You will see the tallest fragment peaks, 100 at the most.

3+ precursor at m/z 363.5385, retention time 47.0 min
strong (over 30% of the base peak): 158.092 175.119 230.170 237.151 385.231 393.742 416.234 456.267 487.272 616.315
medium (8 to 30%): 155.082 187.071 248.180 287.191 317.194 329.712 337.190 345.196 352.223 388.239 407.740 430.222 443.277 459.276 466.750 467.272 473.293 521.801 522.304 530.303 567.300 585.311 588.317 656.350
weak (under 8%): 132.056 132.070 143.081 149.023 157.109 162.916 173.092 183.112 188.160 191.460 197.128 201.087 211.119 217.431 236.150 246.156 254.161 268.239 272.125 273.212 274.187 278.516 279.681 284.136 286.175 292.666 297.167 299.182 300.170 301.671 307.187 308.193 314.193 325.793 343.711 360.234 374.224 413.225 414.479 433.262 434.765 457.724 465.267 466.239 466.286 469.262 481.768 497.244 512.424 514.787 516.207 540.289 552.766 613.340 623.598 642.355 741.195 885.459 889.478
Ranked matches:
1. (tmt)-GEAEAARR [fairly high]
Modifications: a TMT 6/10/11-plex tag on the N-terminus; Molecular formula: C41[13C]4H78N15[15N]O15; Monoisotopic mass: 1087.5937 Da; Mass error: -0.0 ppm; Intensity explained: 56%; Cleavages seen: 5 of 7; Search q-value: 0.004; Precursor neutral mass: 1087.594 Da; Order not shown by the fragments: A5-R7
Fragment assignments:
ion	m/z
int(AA)	143.081
y1-18	157.109
y1-17	158.092
int(EA-28)	173.092
y1	175.119
int(EA)	201.087
intact tag	230.170
y4^2+	237.151
int(AEA)	272.125
b1	287.191
y5-18^2+	292.666
int(AAR)	299.182
y5^2+	301.671
y2-17	314.193
y6^2+	337.190
y3-17	385.231
a2	388.239
b2	416.234
y4-17	456.267
a3	459.276
b3-18	469.262
y4	473.293
b3	487.272
y5-17	585.311
a4	588.317
b4	616.315
y6-17	656.350

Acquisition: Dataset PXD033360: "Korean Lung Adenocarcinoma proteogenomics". Sample from Homo sapiens. The sample: material: lung tissue; clinical group: never-smoker lung adenocarcinoma without EGFR or ALK alteration; extract: tryptic peptides, high-pH reversed-phase fraction, global proteome; fraction: 3. Digestion protease: trypsin. Instrument and fragmentation method: Q Exactive, HCD.